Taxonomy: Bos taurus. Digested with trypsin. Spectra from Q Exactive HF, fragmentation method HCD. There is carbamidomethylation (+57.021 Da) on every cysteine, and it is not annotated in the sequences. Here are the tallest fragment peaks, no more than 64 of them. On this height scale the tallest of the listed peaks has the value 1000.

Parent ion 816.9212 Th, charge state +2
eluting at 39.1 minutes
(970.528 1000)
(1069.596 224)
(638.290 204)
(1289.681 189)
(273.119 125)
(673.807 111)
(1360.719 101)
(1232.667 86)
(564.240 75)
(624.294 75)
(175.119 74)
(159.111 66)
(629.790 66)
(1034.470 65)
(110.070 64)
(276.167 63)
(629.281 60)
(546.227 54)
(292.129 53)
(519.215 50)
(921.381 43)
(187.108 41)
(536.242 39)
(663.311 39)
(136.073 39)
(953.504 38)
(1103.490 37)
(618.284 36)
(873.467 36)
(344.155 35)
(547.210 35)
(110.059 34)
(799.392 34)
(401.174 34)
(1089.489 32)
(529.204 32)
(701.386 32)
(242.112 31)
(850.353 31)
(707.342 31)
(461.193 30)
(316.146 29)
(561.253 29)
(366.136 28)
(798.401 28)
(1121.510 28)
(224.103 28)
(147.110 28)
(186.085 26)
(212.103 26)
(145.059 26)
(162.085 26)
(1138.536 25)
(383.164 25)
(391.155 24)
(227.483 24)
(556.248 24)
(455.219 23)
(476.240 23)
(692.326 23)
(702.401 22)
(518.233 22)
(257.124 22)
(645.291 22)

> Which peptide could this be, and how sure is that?
SGQAGYVPGNILAETR
How sure: 99%

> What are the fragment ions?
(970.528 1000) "y9"
(1069.596 224) "y10"
(638.290 204) "unknown"
(1289.681 189) "y12"
(273.119 125) "b3"
(673.807 111) "unknown"
(1360.719 101) "y13"
(1232.667 86) "y11"
(564.240 75) "b6"
(624.294 75) "unknown"
(175.119 74) "y1"
(159.111 66) "unknown"
(629.790 66) "unknown"
(1034.470 65) "unknown"
(110.070 64) "unknown"
(276.167 63) "y2"
(629.281 60) "unknown"
(546.227 54) "b6-H2O"
(292.129 53) "int. AGY"
(519.215 50) "unknown"
(921.381 43) "unknown"
(187.108 41) "unknown"
(536.242 39) "a6"
(663.311 39) "b7"
(136.073 39) "immonium Y"
(953.504 38) "y9-NH3"
(1103.490 37) "unknown"
(618.284 36) "unknown"
(873.467 36) "y8"
(344.155 35) "b4"
(547.210 35) "b6-NH3"
(110.059 34) "unknown"
(799.392 34) "unknown"
(401.174 34) "b5"
(1089.489 32) "unknown"
(529.204 32) "unknown"
(701.386 32) "unknown"
(242.112 31) "unknown"
(850.353 31) "unknown"
(707.342 31) "unknown"
(461.193 30) "unknown"
(316.146 29) "unknown"
(561.253 29) "unknown"
(366.136 28) "unknown"
(798.401 28) "unknown"
(1121.510 28) "unknown"
(224.103 28) "unknown"
(147.110 28) "unknown"
(186.085 26) "int. GQ"
(212.103 26) "unknown"
(145.059 26) "b2"
(162.085 26) "unknown"
(1138.536 25) "unknown"
(383.164 25) "b5-H2O"
(391.155 24) "unknown"
(227.483 24) "unknown"
(556.248 24) "unknown"
(455.219 23) "unknown"
(476.240 23) "y4"
(692.326 23) "unknown"
(702.401 22) "y6"
(518.233 22) "unknown"
(257.124 22) "int. GQA"
(645.291 22) "b7-H2O"

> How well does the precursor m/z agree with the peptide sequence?
Theory gives m/z 816.9206; the error is then +0.7 ppm.

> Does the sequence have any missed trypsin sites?
There are none.